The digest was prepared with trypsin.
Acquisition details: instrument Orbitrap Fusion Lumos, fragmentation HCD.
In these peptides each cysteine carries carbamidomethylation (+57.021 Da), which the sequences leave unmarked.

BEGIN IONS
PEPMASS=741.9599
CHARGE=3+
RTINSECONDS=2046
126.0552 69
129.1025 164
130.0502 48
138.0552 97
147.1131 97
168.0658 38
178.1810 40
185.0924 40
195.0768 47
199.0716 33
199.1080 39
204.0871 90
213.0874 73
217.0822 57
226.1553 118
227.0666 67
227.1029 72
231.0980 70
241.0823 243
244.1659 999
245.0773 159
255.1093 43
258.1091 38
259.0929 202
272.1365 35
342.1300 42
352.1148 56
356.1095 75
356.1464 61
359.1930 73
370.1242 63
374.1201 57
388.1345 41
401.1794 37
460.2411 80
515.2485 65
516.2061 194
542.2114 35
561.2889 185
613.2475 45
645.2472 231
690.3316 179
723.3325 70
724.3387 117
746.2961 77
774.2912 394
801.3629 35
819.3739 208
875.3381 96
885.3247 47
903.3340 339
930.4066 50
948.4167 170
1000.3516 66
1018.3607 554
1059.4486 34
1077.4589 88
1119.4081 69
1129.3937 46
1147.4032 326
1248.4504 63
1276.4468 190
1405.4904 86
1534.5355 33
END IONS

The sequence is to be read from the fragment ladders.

Precursor (3+) at m/z 741.9599: neutral mass 2222.858 Da.

The y ladder begins at 19.018 (water plus a proton) and is read from the C-terminus:
y1 147.1131: +128.0953 = K
y2 244.1659: +97.0528 = P
y3 359.1930: +115.0271 = D
y4 460.2411: +101.0481 = T
y5 561.2889: +101.0478 = T
y6 690.3316: +129.0427 = E
y7 819.3739: +129.0423 = E
y8 948.4167: +129.0428 = E
y9 1077.4589: +129.0422 = E
Beyond the last y ion, up to the whole peptide (MH+): 1146.41 = a gap (residues unknown)

The b series is read from the N-terminus and starts from a proton (1.007):
b2 272.1365: +271.1292 = a gap that fits D + R (order open)
b3 401.1794: +129.0429 = E
b4 516.2061: +115.0267 = D
b5 645.2472: +129.0411 = E
b6 774.2912: +129.0440 = E
b7 903.3340: +129.0428 = E
b8 1018.3607: +115.0267 = D
b9 1147.4032: +129.0425 = E
b10 1276.4468: +129.0436 = E
b11 1405.4904: +129.0436 = E
b12 1534.5355: +129.0451 = E

What the steps support is <gap 271.1292>EDEEEDEEEEETTDPK; they leave the rest open.

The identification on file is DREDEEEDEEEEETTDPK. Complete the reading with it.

DR weighs 271.128, for the gap of 271.1292.
The peptide's calculated mass is 2222.846 Da.

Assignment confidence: 99%
Fragment annotation: 129.1025 y1-H2O, 147.1131 y1, 185.0924 int DP-CO, 199.0716 int TD-H2O, 213.0874 int DP, 217.0822 int TD, 226.1553 y2-H2O, 227.0666 int ED-H2O, 231.0980 int ET, 241.0823 int EE-H2O, 244.1659 y2, 245.0773 int ED, 255.1093 b2-NH3, 259.0929 int EE, 272.1365 b2, 356.1095 int EDE-H2O, 359.1930 y3, 370.1242 int EEE-H2O, 374.1201 int EDE, 388.1345 int EEE, 401.1794 b3, 460.2411 y4, 516.2061 b4, 561.2889 y5, 645.2472 b5, 690.3316 y6, 746.2961 a6, 774.2912 b6, 801.3629 y7-H2O, 819.3739 y7, 875.3381 a7, 885.3247 b7-H2O, 903.3340 b7, 930.4066 y8-H2O, 948.4167 y8, 1000.3516 b8-H2O, 1018.3607 b8, 1059.4486 y9-H2O, 1077.4589 y9, 1119.4081 a9, 1129.3937 b9-H2O, 1147.4032 b9, 1248.4504 a10, 1276.4468 b10, 1405.4904 b11, 1534.5355 b12